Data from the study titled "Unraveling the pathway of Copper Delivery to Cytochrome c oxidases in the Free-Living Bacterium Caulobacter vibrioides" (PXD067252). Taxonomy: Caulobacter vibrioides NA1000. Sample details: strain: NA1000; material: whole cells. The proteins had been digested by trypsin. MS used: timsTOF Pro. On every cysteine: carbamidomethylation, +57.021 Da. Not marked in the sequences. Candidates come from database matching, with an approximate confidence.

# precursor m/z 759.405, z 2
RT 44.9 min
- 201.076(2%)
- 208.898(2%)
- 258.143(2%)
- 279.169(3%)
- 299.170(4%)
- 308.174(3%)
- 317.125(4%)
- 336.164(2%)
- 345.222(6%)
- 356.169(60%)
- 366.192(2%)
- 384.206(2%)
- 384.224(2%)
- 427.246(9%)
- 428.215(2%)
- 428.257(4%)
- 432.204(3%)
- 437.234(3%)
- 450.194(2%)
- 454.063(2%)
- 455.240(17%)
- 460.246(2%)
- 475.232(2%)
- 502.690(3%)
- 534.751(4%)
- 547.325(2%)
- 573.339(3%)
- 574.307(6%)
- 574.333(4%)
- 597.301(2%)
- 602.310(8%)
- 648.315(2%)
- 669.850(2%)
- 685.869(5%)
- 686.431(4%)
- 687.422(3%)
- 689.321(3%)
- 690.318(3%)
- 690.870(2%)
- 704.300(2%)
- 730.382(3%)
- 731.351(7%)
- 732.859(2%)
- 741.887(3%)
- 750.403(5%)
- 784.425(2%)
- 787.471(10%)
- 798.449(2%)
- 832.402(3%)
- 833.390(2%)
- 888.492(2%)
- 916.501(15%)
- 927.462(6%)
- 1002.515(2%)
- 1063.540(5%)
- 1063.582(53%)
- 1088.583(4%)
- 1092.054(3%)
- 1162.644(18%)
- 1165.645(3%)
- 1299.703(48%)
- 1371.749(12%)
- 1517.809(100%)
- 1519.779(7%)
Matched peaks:
- 308.174: internal AHV
- 345.222: y_3
- 356.169: b_3
- 384.206: internal HVF
- 427.246: a_4
- 437.234: b_4-H2O
- 455.240: b_4
- 460.246: y_4
- 573.339: y_5
- 602.310: b_5
- 685.869: y_12(2+)
- 686.431: y_6
- 731.351: b_6
- 750.403: prec-H2O(2+)
- 787.471: y_7
- 832.402: b_7
- 916.501: y_8
- 927.462: b_8-H2O
- 1063.582: y_9
- 1162.644: y_10
- 1299.703: y_11
- 1517.809: prec
Top candidate: FAHVFETLLDAVR (prob. 99%)
Theoretical neutral mass: 1516.8038 Da | Share of listed intensity explained: 75% | Cleavages seen: 10 of 12 | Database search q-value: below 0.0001 | Protein match: Chemotaxis protein CheA (cheAI, A0A0H3C5E9) | Protein positions: 64-76 | Taxon: Caulobacter vibrioides | Order taken from the database: A11-R13